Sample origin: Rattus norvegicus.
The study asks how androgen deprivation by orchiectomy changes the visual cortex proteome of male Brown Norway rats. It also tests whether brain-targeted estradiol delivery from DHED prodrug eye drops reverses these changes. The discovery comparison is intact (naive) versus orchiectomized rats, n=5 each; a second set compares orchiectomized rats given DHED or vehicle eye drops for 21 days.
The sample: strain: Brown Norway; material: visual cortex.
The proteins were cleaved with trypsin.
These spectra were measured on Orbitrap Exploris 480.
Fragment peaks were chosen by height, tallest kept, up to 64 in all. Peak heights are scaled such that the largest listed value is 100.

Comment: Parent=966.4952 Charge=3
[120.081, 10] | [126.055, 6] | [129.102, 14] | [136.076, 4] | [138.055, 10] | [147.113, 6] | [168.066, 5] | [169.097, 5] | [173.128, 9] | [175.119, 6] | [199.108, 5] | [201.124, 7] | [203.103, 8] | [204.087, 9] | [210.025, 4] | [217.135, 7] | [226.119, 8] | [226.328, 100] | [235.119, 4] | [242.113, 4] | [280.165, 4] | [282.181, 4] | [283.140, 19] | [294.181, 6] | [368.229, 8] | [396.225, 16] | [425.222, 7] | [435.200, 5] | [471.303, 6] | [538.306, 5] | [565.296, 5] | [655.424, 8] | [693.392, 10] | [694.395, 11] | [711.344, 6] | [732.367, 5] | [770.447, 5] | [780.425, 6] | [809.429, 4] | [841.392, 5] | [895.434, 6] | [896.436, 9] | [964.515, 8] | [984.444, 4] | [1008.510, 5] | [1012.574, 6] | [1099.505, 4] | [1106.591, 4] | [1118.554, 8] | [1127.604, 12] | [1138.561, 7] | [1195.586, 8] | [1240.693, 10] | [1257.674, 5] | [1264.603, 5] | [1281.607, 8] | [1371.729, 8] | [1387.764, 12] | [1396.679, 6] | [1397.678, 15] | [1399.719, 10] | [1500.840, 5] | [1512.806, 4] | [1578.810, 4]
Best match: GPQLPTVSPSPPVMIPTVPHAEYIEGSP (probable)
Mods: none
Molecular formula: C132H205N31O40S
Monoisotopic mass: 2896.4681 Da
Error: -1.5 ppm
Explained intensity: 20%
Backbone bonds with an ion: 9 of 27
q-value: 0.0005
From protein: Microtubule-associated protein 6 (Map6, Q63560)
Residues: 925-952
Measured neutral mass: 2896.464 Da
Order not shown by the fragments: G1-Q3, P5-V7, P9-S10, P11-V13, M14-I15, P16-V18, P19-G26, S27-P28
Peaks accounted for: 136.076 is Imm-Y, 203.103 is y2, 242.113 is y3-H2O, 283.140 is b3, 368.229 is a4, 396.225 is b4, 693.392 is b7, 780.425 is b8, 964.515 is b10, 984.444 is y9-H2O, 1099.505 is y10, 1257.674 is b13, 1281.607 is y12-H2O, 1396.679 is y13